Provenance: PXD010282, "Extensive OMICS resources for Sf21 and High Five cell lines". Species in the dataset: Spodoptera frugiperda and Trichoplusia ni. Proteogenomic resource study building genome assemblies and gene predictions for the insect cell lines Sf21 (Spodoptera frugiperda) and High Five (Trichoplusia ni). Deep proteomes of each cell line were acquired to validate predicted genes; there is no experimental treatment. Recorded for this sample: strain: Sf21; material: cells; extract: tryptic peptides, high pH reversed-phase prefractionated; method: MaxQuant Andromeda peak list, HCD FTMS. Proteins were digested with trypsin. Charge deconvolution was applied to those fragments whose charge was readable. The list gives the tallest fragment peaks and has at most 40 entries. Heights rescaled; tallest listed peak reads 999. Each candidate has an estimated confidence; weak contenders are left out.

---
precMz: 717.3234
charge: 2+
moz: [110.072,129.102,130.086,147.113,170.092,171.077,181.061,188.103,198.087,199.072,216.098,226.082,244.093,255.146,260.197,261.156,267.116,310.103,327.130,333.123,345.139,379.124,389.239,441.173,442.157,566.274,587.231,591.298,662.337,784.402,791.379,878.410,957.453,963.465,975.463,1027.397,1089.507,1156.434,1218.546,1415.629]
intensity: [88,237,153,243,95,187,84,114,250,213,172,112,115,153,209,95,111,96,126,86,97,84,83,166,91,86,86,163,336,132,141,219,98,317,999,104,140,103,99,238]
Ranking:
1. QSENPSEASDELK (almost certain)
PTMs: none; Chemical formula: C57H92N16O27; Calculated mass: 1432.6318 Da; Matched intensity: 72%; From protein: Uncharacterized protein LOC118279006 (LOC118279006, A0A9R0F3W3); Residues: 1501-1513; Species: Spodoptera frugiperda; Neutral mass: 1432.632 Da
Ion assignments:
- y1, 147.113
- y2, 260.197
- y3, 389.239
- y5, 591.298
- y6, 662.337
- y7, 791.379
- y8, 878.410
- y9, 975.463
- y10, 1089.507
- y11, 1218.546
- b2, 216.098
- b3, 345.139
- y1-H2O, 129.102
- y1-NH3, 130.086
- y9-H2O, 957.453
- b2-H2O, 198.087
- b2-NH3, 199.072
- b3-H2O, 327.130
- b4-H2O, 441.173
- b4-NH3, 442.157
- b10-H2O, 1027.397
- b11-H2O, 1156.434
- a2, 188.103
- internal EN-H2O, 226.082
- internal EN, 244.093
- internal PSEASD, 587.231